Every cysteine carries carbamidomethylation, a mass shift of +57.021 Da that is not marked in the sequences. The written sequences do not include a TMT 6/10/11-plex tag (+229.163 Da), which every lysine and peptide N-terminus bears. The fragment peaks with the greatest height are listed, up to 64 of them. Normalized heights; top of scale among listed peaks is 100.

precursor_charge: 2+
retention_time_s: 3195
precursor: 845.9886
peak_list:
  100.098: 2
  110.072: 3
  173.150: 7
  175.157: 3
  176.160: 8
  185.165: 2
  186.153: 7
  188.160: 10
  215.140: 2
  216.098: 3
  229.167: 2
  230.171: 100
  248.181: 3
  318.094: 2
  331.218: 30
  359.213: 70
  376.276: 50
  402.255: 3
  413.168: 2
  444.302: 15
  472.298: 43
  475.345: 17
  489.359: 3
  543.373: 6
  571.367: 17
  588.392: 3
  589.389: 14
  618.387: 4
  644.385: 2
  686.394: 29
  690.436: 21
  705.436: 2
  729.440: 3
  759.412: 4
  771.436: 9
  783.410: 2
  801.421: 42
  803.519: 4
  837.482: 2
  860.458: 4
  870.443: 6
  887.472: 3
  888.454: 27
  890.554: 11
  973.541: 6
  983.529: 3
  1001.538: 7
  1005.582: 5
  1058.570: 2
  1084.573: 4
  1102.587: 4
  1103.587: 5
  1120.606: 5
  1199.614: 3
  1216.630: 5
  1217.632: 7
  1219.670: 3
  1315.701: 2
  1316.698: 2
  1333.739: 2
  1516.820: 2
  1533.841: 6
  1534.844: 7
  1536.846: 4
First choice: ELVDDSITNVK (99%)
Chemical formula: C68[13C]8H129N15[15N]2O25; Precursor mass error: +4.2 ppm; Explained intensity: 84%; Bond coverage: 10 of 10; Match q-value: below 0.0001; Neutral mass: 1689.963 Da; Stretches of unproven order: none
Ion assignments: 376.276 is y1 +K; 475.345 is y2 +V; 589.389 is y3 +N; 690.436 is y4 +T; 803.519 is y5 +I; 890.554 is y6 +S; 1005.582 is y7 +D; 1120.606 is y8 +D; 1219.670 is y9 +V; 359.213 is b1 +E; 472.298 is b2 +L; 571.367 is b3 +V; 686.394 is b4 +D; 801.421 is b5 +D; 888.454 is b6 +S; 1001.538 is b7 +I; 1102.587 is b8 +T; 1216.630 is b9 +N; 1315.701 is b10 +V; 1103.587 is y8-NH3; 783.410 is b5-H2O; 870.443 is b6-H2O; 983.529 is b7-H2O; 1084.573 is b8-H2O; 331.218 is a1; 444.302 is a2; 543.373 is a3; 860.458 is a6; 973.541 is a7; 215.140 is int(IT); 216.098 is int(TN); 318.094 is int(DDS); 230.171 is tag ion; 1217.632 is b9 M+1; 1316.698 is b10 M+1

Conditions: Derived from Mus musculus. Conditions of this sample: material: skeletal muscle. Digestion protease: trypsin. Which instrument? Q Exactive HF.